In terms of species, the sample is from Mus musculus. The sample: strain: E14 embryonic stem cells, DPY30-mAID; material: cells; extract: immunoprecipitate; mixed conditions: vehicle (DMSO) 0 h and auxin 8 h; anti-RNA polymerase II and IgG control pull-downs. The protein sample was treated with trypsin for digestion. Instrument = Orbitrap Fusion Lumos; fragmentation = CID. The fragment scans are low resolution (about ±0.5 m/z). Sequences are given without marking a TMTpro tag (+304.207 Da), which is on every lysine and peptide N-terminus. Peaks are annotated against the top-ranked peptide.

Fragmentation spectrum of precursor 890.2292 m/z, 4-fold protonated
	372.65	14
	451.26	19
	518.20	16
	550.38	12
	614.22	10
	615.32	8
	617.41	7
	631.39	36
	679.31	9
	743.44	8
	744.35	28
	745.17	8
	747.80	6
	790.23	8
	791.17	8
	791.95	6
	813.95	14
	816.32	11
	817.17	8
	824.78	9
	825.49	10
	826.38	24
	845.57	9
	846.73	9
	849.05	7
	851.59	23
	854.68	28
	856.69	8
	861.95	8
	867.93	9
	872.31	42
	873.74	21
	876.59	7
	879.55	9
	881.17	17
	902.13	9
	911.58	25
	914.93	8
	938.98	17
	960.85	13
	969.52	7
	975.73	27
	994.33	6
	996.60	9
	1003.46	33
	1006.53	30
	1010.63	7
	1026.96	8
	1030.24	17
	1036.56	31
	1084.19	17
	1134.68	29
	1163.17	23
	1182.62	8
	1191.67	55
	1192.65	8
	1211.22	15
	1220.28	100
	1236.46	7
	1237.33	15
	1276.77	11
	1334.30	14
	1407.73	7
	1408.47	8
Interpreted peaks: 1220.28 y20++; 1191.67 y19++; 631.39 b3; 1006.53 b6; 1134.68 y17++; 744.35 b4; 911.58 b15-H2O++; 826.38 y4; 1163.17 y18++; 451.26 y1; 1084.19 b18++ or y16++; 518.20 b2; 1211.22 y20-H2O++; 1334.30 y22++; 550.38 y2; 1276.77 y21++; 996.60 y6; 867.93 b14-H2O++; 679.31 y3; 1182.62 y19-H2O++; 745.17 b4 iso1; 1010.63 y15++; 617.41 b9++; 1407.73 y23++
Proposed peptide: NVLIFDLGGGTFDVSILTIEDGIFEVK plus a calcium ion in place of two protons (+37.947 Da), site not determined
Estimated confidence: good
Close rivals: none in contention
Precursor neutral mass: 3556.888 Da